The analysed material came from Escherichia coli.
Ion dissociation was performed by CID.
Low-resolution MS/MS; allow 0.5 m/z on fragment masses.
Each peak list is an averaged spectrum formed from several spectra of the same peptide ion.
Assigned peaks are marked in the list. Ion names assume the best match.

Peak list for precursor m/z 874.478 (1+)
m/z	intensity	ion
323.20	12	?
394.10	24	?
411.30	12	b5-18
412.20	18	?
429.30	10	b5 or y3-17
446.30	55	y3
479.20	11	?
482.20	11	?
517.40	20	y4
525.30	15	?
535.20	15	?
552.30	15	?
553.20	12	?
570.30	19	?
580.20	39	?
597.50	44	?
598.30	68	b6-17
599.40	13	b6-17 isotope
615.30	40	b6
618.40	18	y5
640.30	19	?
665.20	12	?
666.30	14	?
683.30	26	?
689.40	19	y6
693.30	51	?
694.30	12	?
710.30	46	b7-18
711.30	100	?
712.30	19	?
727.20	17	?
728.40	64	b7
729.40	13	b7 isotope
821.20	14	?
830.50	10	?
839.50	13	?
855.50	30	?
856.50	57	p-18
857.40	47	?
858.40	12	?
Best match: ANATAWLK [0.99]
Modified residues: none
Elemental formula: C40H63N11O11
Monoisotopic mass: 873.4709 Da
Intensity explained: 41%
From protein: Protein RecA (recA, P0A7G6)
Residues: 304-311